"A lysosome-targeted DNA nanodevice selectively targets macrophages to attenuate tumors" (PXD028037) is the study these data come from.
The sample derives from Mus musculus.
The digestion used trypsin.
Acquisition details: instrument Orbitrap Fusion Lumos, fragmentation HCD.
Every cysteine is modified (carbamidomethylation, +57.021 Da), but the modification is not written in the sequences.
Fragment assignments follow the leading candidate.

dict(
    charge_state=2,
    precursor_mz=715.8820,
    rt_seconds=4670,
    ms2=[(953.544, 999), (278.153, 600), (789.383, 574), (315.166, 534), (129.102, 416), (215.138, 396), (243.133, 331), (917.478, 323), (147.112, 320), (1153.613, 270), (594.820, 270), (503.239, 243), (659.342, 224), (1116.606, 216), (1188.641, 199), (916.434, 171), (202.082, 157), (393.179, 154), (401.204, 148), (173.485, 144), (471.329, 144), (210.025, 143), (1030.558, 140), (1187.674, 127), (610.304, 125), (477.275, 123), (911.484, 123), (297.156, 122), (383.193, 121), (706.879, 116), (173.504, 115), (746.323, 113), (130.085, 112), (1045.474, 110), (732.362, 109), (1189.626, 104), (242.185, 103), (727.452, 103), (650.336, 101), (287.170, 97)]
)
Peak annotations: 147.112: y(1), 278.153: y(2), 393.179: y(3), 732.362: y(6), 789.383: y(7), 917.478: y(8), 1030.558: y(9), 1188.641: y(11), 594.820: y(11)^2+, 659.342: y(12)^2+, 243.133: b(2), 401.204: b(4), 1153.613: b(11), 129.102: y(1)-18, 130.085: y(1)-17, 650.336: y(12)-18^2+, 383.193: b(4)-18, 215.138: a(2), 706.879: p-18^2+, 242.185: internal LK
Candidates:
#1 IEGTLKGPEIDMK (99%)
Elemental formula: C62H107N15O21S; Monoisotopic mass: 1429.7487 Da; Precursor mass error: +0.5 ppm; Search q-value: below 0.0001; Taxon: Mus musculus; Precursor neutral mass: 1429.749 Da; Order taken from the database: G3-T4, P8-I10